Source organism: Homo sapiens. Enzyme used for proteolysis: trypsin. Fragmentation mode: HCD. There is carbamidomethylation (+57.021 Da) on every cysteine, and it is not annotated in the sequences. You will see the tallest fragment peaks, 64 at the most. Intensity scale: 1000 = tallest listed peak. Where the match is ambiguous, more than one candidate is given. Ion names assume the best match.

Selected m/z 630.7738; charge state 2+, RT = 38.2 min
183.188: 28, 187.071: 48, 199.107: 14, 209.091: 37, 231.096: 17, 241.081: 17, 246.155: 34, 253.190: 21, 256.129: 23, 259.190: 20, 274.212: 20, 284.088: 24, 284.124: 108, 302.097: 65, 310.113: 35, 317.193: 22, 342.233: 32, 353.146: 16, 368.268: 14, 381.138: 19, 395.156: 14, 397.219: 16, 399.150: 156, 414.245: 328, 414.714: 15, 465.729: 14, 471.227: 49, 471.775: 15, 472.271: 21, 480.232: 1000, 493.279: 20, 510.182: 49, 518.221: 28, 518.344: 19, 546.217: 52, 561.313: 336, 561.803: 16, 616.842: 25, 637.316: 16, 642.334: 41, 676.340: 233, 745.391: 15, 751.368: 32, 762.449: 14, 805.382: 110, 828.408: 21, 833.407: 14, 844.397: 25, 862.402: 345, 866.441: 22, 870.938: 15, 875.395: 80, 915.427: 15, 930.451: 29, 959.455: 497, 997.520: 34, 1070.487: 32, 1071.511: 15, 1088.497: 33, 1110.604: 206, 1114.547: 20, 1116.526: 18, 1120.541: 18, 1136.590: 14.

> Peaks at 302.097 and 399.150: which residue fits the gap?
The gap comes to 97.053. The residue that fits is proline (P), residue mass 97.053.

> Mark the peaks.
int GE = 187.07, y2 = 246.16, b2-H2O = 284.09, int EPG = 284.12, b2 = 302.10, y3 = 317.19, b3-H2O = 381.14, y4-NH3 = 397.22, b3 = 399.15, y4 = 414.25, y9-H2O(2+) = 471.23, y9(2+) = 480.23, int PGEDF = 546.22, y5 = 561.31, y6 = 676.34, y7 = 805.38, y8-H2O = 844.40, y8 = 862.40, y9 = 959.46, y10-H2O = 1070.49, y10 = 1088.50

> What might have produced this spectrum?
#1 (+43.01)-EEPGEDFPAAR (0.99)